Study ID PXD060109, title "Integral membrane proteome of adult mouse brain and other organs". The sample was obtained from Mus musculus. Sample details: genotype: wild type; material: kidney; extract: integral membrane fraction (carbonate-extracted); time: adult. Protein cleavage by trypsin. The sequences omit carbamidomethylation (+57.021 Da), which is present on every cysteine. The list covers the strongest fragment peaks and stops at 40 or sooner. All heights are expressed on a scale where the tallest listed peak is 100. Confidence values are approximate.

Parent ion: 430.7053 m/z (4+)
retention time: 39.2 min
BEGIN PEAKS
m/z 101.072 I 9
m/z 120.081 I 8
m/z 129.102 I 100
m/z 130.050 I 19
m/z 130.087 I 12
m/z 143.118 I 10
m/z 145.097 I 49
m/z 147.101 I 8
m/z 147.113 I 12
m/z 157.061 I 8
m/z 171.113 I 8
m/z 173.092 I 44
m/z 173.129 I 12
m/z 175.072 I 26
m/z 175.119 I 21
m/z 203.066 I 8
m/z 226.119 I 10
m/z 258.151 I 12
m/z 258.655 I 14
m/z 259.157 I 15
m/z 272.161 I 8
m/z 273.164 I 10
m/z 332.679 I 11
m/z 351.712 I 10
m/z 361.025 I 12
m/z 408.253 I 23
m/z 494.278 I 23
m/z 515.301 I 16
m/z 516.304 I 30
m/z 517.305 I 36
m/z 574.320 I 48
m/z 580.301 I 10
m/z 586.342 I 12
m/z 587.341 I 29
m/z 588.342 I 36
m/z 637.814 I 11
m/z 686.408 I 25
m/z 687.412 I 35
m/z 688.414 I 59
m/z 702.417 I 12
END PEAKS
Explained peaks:
- y1 +K, 147.113
- y5, 574.320
- y6 +K, 702.417
- y6^2, 351.712
- y7^2 +L, 408.253
- y9^2 +GD, 494.278
- y11^2 +GN[+0.9840], 580.301
- y12^2 +D, 637.814
- b2 +DS, 203.066
- y1-H2O, 129.102
- y1-NH3, 130.087
- a2, 175.072
- immonium Q, 101.072
Candidate: DSDKDGN[+0.9840]GDLKGIQEK
Conf.: high, 95%
Modified residues: deamidation on N7
Elemental formula: C69H114N20O31
Theoretical neutral mass: 1718.7959 Da
Error: -2.2 ppm
Bond coverage: 8 of 15
Species: Mus musculus
Observed mass: 1718.792 Da
Order not fixed by the main ion series: D1-S2, D3-K4, G6-N7, G8-D9, G12-E15